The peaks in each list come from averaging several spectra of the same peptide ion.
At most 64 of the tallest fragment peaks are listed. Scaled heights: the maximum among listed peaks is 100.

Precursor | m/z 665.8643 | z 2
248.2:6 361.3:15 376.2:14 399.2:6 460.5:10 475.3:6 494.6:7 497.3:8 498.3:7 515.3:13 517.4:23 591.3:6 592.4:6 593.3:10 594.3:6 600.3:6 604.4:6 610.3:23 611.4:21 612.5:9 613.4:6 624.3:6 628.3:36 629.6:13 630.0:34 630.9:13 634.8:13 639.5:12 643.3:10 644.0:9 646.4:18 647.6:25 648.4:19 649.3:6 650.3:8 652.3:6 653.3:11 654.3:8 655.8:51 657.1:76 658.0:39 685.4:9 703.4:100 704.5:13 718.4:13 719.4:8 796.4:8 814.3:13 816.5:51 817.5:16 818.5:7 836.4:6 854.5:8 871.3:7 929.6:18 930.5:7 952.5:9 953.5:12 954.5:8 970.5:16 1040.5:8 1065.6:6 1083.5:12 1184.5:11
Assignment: GTNELIGEGVLTK
How sure: 0.99
Modifications: none | Elemental formula: C57H99N15O21 | Monoisotopic mass: 1329.7140 Da | Share of listed intensity explained: 55% | Bonds covered: 9 of 12 | Protein's organism: Schizosaccharomyces pombe | Order taken from the database: G1-E4
Ions assigned: 248.2 -> y(2), 361.3 -> y(3), 497.3 -> b(5)-H2O, 515.3 -> b(5), 517.4 -> y(5), 600.3 -> a(6), 610.3 -> b(6)-H2O, 628.3 -> b(6), 646.4 -> y(6), 657.1 -> precursor-H2O 2+, 685.4 -> b(7), 703.4 -> y(7), 704.5 -> y(7) 13C, 796.4 -> b(8)-H2O, 814.3 -> b(8), 816.5 -> y(8), 817.5 -> y(8) 13C, 854.5 -> b(9)-NH3, 871.3 -> b(9), 929.6 -> y(9), 930.5 -> y(9) 13C, 952.5 -> b(10)-H2O, 953.5 -> b(10)-NH3, 954.5 -> b(10)-NH3 13C, 970.5 -> b(10), 1065.6 -> b(11)-H2O, 1083.5 -> b(11), 1184.5 -> b(12)

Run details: The sample comes from Schizosaccharomyces pombe. MS2 fragmentation method: CID. Fragment tolerance: 0.5 m/z.